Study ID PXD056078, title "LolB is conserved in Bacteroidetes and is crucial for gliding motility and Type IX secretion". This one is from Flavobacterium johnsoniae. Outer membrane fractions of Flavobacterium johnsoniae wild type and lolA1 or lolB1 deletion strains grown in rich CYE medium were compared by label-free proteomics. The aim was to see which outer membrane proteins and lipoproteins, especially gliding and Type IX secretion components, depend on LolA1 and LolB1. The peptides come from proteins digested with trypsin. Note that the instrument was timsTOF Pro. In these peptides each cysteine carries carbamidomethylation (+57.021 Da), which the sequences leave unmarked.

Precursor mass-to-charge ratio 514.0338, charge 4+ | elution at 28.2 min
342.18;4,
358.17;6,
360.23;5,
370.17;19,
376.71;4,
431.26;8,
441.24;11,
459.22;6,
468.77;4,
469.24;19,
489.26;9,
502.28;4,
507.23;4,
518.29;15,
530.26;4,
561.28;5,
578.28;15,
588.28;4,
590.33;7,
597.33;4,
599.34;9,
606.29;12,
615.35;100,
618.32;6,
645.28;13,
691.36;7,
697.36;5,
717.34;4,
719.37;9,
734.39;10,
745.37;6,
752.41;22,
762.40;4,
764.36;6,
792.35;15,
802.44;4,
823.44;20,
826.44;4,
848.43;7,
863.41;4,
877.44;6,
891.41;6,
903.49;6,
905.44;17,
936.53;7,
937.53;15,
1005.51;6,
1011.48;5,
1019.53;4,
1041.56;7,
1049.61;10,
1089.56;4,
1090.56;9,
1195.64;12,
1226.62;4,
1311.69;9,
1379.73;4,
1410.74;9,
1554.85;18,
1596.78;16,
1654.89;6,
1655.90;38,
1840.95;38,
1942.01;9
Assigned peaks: 360.23 (y3 +NVK), 431.26 (y4 +A), 518.29 (y5 +S), 615.35 (y6 +P), 752.41 (y7 +H), 376.71 (y7^2+), 823.44 (y8 +A), 936.53 (y9 +I), 468.77 (y9^2+), 1049.61 (y10 +I), 1311.69 (y12 +DF), 1654.89 (y16), 1840.95 (y18 +GE), 597.33 (y6-H2O), 734.39 (y7-H2O), 590.33 (y11-NH3^2+), 358.17 (int. GGKD), 370.17 (int. PSAN), 469.24 (int. PSANV)
Top hit: IVGETGGKDFIIAHPSANVK (0.99)
Modified residues: none | Formula: C92H149N25O28 | Calculated mass: 2052.1004 Da | Precursor error: +2.8 ppm | Bonds covered: 11 of 19 | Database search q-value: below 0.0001